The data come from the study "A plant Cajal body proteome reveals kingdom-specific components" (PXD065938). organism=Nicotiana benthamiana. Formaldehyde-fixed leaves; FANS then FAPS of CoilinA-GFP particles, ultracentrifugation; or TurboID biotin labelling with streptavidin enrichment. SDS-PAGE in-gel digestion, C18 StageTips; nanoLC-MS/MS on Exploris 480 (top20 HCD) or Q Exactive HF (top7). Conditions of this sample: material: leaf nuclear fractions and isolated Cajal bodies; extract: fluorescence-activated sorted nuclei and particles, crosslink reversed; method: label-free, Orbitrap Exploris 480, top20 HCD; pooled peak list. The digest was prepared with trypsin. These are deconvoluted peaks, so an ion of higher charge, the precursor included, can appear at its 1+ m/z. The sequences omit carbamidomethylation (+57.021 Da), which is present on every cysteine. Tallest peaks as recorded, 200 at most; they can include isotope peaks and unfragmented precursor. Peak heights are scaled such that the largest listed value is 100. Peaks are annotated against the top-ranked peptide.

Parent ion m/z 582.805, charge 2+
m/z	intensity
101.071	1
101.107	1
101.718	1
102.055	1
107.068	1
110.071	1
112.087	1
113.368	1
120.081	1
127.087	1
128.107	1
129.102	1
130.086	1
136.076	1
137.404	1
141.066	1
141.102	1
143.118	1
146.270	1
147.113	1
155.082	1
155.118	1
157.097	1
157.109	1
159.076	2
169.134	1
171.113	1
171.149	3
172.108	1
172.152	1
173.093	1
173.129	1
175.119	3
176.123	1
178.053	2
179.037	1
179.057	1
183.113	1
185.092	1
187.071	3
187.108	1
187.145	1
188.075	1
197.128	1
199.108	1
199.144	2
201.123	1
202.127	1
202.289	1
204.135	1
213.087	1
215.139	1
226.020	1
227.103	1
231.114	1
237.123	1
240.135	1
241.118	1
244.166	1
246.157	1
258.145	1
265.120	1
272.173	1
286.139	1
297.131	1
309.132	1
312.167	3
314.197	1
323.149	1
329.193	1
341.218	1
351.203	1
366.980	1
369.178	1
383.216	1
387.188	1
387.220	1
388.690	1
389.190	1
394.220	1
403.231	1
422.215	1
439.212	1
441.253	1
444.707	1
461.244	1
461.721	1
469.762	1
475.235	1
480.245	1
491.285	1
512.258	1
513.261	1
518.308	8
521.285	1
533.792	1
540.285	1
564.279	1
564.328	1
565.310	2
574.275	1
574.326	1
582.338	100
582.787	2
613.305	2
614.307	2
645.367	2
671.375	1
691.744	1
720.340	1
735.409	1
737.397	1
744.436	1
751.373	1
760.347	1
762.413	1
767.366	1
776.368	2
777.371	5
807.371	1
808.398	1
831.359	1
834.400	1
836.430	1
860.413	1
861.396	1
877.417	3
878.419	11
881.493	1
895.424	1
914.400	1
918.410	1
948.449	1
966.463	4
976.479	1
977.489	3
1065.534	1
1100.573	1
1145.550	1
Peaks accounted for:
  147.113 y1 +K
  204.135 y2 +G
  351.203 y3 +F
  751.373 y7
  808.398 y8 +G
  895.424 y9 +S
  966.463 y10 +A
  1065.534 y11 +V
  199.144 b2 +VV
  129.102 y1-H2O
  130.086 y1-NH3
  187.108 y2-NH3
  877.417 y9-H2O
  439.212 y9-H2O++
  948.449 y10-H2O
  171.149 a2
  101.107 K immonium
  120.081 F immonium
  172.152 a2 isotope
Top hit: VVASGTNNAFGK (99%)
Modified residues: none | Elemental formula: C50H81N15O17 | Theoretical neutral mass: 1163.5935 Da | Intensity explained: 8% | Bonds covered: 8 of 11 | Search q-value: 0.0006 | Precursor neutral mass: 1163.595 Da | Residues the ladder does not order: T6-A9